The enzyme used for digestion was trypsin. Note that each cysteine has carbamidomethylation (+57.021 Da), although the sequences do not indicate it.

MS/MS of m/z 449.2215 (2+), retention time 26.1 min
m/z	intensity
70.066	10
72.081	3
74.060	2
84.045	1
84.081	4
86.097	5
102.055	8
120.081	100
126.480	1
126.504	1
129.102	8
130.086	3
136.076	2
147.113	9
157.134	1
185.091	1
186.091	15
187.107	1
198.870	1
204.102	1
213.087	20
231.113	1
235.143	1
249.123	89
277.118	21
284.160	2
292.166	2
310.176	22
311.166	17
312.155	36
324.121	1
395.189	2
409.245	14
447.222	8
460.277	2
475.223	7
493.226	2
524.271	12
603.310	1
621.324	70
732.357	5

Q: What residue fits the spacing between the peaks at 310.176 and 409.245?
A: A difference of 99.069 is observed; it matches valine (V), residue mass 99.068.

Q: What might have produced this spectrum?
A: {"FEPDVYK": "99%"}

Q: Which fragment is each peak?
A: {"imm(P)": 70.066, "imm(V)": 72.081, "imm(E-H2O)": 84.045, "imm(K-NH3)": 84.081, "imm(E)": 102.055, "imm(F)": 120.081, "y1-H2O": 129.102, "y1-NH3": 130.086, "imm(Y)": 136.076, "y1": 147.113, "PD-CO internal": 185.091, "PD internal": 213.087, "a2": 249.123, "b2": 277.118, "y2-H2O": 292.166, "y2": 310.176, "y5 2+": 311.166, "PDV internal": 312.155, "y3": 409.245, "y4": 524.271, "y5-H2O": 603.310, "y5": 621.324, "y6-H2O": 732.357}

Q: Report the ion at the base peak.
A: Peak m/z 120.081 -> imm(F): the immonium ion of phenylalanine.